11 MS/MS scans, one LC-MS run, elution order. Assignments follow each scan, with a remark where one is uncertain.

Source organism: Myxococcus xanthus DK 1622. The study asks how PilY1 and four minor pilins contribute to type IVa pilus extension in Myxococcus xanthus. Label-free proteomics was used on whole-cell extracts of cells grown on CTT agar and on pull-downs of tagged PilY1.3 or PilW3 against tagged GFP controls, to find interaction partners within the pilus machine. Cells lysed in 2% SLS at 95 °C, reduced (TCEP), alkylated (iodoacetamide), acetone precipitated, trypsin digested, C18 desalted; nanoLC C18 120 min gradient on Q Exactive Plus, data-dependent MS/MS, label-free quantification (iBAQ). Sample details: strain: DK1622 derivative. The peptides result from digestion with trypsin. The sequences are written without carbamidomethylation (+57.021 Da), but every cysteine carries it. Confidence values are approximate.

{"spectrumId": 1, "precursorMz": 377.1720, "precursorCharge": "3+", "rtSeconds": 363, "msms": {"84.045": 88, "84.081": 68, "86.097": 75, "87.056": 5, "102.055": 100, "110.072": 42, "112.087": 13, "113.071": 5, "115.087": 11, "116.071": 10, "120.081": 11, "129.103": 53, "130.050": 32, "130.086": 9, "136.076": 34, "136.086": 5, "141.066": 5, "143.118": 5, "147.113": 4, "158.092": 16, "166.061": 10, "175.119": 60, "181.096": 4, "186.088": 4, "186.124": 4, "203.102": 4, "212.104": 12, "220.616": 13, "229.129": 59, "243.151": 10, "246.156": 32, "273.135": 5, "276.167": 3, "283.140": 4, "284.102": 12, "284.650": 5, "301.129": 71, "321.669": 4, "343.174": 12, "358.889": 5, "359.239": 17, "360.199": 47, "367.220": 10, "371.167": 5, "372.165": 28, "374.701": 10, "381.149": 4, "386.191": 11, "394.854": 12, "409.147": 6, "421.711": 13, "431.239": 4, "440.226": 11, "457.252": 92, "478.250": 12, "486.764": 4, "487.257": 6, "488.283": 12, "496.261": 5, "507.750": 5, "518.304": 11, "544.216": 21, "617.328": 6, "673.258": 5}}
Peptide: unknown

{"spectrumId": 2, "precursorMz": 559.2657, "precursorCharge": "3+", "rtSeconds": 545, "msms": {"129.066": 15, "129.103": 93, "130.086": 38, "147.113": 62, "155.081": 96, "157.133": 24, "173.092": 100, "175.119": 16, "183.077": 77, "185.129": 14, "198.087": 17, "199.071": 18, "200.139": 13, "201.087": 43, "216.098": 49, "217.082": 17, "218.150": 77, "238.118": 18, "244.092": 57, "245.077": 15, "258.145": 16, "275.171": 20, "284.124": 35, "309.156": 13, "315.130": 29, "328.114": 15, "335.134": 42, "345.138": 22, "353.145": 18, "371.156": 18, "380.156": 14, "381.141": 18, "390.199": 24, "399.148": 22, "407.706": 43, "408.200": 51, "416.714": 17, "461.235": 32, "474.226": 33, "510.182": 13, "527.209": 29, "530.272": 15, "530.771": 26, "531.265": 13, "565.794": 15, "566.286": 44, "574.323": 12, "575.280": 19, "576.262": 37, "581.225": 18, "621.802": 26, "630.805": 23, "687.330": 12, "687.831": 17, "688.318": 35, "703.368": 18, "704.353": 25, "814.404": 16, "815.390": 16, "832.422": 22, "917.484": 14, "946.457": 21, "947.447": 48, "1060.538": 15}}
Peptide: unknown

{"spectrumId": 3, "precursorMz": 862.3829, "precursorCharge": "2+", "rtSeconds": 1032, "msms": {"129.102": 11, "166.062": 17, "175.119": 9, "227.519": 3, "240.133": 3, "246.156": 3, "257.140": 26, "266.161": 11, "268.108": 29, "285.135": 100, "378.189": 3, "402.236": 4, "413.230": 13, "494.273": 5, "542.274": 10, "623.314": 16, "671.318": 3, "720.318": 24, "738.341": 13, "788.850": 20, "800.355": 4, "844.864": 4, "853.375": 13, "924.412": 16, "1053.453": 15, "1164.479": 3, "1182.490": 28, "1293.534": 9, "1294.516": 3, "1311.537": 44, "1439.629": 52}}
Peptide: unassigned

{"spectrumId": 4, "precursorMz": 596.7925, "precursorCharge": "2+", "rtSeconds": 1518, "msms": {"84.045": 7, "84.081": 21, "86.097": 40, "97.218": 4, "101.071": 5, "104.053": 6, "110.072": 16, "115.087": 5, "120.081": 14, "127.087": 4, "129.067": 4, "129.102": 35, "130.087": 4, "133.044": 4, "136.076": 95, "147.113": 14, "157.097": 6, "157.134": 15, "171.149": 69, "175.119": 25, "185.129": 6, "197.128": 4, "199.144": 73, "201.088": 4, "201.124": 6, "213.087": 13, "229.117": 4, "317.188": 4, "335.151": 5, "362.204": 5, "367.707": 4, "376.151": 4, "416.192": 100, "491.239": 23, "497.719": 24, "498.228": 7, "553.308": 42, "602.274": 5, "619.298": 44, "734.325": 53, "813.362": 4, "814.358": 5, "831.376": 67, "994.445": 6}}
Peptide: unassigned

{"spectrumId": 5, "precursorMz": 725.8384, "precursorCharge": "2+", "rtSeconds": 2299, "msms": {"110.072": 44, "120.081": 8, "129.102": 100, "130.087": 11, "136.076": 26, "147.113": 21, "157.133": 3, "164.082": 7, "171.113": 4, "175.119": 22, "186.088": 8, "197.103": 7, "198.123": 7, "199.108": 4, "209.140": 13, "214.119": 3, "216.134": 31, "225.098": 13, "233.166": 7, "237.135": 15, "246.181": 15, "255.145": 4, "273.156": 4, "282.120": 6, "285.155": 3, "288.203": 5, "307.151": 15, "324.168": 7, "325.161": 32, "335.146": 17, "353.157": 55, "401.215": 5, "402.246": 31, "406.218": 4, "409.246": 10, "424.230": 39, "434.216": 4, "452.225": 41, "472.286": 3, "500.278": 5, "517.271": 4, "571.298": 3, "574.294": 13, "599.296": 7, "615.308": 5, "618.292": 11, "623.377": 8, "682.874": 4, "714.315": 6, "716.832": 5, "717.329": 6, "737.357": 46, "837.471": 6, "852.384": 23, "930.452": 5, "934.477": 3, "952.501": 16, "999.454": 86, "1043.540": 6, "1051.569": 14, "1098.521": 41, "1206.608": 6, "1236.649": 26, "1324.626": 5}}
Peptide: unidentified

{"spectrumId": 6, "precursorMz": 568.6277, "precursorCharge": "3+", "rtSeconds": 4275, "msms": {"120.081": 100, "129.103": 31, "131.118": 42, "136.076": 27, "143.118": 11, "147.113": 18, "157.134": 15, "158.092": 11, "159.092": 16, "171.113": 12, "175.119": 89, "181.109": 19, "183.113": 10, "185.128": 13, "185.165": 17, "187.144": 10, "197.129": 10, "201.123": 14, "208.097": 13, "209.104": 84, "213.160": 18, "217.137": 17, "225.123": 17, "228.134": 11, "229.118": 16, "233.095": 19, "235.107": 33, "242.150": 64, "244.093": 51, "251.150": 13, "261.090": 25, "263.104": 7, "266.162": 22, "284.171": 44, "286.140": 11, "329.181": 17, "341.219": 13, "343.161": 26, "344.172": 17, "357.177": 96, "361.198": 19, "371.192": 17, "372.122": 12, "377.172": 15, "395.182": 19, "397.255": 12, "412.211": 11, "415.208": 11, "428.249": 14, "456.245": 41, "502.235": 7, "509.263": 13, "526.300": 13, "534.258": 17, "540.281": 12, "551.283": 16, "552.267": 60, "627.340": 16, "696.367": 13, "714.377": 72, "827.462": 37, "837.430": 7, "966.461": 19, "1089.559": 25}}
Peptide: no reliable match

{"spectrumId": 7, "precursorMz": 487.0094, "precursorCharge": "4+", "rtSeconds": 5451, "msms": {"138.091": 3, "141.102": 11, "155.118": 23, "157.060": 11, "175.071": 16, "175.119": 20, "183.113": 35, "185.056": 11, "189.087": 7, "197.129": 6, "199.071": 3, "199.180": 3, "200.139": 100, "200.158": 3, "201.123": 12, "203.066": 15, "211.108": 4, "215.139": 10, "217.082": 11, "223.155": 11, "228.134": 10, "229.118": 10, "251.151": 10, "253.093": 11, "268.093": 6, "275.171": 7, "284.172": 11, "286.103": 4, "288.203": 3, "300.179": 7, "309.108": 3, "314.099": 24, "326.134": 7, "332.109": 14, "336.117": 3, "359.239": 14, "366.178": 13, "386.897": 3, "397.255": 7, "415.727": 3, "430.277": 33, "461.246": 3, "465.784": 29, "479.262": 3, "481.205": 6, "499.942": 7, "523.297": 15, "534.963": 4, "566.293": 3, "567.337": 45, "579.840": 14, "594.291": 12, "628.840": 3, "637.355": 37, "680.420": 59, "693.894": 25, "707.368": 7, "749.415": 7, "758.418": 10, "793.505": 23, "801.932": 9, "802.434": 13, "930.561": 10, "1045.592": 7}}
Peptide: no peptide assigned

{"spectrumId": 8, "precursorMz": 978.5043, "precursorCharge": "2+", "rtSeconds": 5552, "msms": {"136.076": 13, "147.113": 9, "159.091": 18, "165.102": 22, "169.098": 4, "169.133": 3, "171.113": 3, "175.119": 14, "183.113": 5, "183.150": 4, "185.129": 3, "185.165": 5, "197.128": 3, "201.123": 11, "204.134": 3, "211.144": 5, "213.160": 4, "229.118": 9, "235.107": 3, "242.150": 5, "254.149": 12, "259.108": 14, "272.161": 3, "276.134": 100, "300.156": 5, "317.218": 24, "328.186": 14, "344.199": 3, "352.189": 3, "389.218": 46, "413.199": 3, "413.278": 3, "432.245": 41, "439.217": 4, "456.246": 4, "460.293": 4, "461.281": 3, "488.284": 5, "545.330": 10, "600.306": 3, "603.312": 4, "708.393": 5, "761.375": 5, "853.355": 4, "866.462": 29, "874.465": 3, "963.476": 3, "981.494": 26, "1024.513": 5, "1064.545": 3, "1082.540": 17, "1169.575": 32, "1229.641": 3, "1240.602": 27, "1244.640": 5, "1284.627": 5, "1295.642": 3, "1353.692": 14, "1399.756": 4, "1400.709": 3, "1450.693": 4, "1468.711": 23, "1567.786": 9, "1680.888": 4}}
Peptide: no reliable match

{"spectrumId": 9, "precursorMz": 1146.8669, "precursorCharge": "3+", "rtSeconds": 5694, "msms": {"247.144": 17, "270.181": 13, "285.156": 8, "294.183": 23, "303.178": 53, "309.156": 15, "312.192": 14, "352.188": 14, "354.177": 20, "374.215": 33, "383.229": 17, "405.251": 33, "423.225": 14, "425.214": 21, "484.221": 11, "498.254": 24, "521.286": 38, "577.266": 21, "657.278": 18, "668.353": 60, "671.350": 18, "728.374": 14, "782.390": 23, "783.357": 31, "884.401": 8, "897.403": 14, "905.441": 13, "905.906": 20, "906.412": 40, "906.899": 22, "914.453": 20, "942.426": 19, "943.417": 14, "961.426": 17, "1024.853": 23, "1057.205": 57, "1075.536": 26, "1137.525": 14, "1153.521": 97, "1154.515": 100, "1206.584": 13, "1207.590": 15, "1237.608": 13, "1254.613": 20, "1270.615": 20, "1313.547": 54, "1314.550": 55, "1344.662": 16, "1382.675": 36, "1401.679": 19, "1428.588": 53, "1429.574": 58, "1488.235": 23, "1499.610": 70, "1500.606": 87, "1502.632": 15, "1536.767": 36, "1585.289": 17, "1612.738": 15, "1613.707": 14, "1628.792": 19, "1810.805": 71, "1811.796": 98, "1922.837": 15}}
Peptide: no reliable match

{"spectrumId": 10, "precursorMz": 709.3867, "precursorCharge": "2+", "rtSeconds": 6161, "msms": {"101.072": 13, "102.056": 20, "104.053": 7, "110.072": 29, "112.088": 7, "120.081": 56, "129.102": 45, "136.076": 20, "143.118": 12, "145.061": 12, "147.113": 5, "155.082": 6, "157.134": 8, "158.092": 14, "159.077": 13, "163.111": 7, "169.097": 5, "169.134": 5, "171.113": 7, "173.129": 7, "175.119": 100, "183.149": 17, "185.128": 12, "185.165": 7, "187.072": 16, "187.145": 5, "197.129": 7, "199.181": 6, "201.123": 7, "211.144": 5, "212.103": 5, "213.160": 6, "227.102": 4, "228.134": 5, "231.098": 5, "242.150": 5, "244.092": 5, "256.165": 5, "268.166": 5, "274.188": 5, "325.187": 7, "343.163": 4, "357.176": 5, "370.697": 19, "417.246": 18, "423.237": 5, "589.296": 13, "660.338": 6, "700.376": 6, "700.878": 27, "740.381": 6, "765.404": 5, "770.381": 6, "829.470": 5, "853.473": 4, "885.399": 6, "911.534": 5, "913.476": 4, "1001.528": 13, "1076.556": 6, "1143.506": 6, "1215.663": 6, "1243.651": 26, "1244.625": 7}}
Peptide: no reliable match

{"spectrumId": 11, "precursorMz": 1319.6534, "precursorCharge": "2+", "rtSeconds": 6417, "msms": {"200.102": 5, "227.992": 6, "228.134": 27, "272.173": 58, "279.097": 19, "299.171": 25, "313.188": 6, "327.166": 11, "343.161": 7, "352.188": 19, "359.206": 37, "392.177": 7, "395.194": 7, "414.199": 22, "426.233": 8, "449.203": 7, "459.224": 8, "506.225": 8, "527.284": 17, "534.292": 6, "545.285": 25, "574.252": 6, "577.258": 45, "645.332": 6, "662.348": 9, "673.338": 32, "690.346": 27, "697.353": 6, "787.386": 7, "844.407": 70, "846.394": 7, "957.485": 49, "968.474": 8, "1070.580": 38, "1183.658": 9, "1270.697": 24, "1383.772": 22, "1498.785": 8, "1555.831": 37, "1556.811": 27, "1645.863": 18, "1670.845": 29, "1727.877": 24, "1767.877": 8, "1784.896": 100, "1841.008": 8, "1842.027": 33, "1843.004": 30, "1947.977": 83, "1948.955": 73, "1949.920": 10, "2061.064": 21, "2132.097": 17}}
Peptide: no reliable match